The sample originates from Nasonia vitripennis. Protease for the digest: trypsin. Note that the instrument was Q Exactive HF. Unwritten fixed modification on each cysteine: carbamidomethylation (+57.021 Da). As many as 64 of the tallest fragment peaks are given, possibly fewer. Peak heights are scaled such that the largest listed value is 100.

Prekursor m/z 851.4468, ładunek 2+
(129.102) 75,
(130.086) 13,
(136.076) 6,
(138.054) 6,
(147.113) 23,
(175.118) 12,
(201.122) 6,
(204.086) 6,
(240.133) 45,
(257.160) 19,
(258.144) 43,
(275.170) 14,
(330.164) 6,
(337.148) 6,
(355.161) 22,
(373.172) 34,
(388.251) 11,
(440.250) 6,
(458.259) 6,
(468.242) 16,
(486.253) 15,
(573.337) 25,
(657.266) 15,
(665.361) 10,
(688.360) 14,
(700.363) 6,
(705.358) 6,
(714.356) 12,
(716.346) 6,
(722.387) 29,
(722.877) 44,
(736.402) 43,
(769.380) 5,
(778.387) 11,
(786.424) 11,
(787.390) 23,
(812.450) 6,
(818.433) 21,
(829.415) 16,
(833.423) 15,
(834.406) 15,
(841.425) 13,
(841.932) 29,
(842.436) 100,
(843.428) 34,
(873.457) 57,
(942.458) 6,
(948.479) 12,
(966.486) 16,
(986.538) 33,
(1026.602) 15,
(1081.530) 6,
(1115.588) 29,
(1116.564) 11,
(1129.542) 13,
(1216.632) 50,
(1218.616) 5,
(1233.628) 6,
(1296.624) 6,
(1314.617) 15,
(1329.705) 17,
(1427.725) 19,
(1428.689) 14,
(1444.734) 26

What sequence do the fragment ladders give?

Taking the precursor at m/z 851.4468 with its charge of 2+, we get a neutral mass of 1700.879 Da.

Reading the y ions from the C-terminus, with water plus a proton (19.018) as the start:
y1 147.113: +128.095 = K
y2 275.170: +128.057 = Q
y3 388.251: +113.081 = L/I
y5 573.337: +185.086 = a gap that could be A + N, or G + Q
y6 736.402: +163.065 = Y
y7 873.457: +137.055 = H
y8 986.538: +113.081 = L/I
y9 1115.588: +129.050 = E
y10 1216.632: +101.044 = T
y11 1329.705: +113.073 = L/I
y12 1444.734: +115.029 = D
MH+ - last y ion: 257.15 = a gap that could be E + K, or R + T

Reading from the N-terminal end, the b series starts at a proton (1.007):
b2 258.144: +257.137 = a gap that could be E + K, or R + T
b3 373.172: +115.028 = D
b4 486.253: +113.081 = L/I
b6 716.346: +230.093 = a gap that could be E + T, or M + V
b7 829.415: +113.069 = L/I
b8 966.486: +137.071 = H
b9 1129.542: +163.056 = Y
b11 1314.617: +185.075 = a gap that could be A + N, or G + Q
MH+ less water exceeds the last b ion by 369.26, corresponding to a gap, left open

Partial sequence: [257.137]DLTELHY[185.075]LQK. Read L as L or I.

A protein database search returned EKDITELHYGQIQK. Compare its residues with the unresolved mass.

EK weighs 257.138, for the gap of 257.137.
GQ weighs 185.080, for the gap of 185.075.
Peptide mass: 1700.873 Da (calculated).

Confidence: 99%
Interpreted peaks: {"147.113": "y1", "275.170": "y2", "388.251": "y3", "573.337": "y5", "736.402": "y6", "873.457": "y7", "986.538": "y8", "1115.588": "y9", "1216.632": "y10", "1329.705": "y11", "665.361": "y11++", "1444.734": "y12", "722.877": "y12++", "258.144": "b2", "373.172": "b3", "486.253": "b4", "716.346": "b6", "829.415": "b7", "966.486": "b8", "1129.542": "b9", "1314.617": "b11", "1427.725": "b12", "714.356": "b12++", "778.387": "b13++", "129.102": "y1-H2O", "130.086": "y1-NH3", "257.160": "y2-H2O", "240.133": "b2-H2O", "355.161": "b3-H2O", "468.242": "b4-H2O", "948.479": "b8-H2O", "1296.624": "b11-H2O", "705.358": "b12-H2O++", "769.380": "b13-H2O++", "458.259": "a4", "842.436": "parent-H2O++", "330.164": "int. DIT", "136.076": "imm. Y"}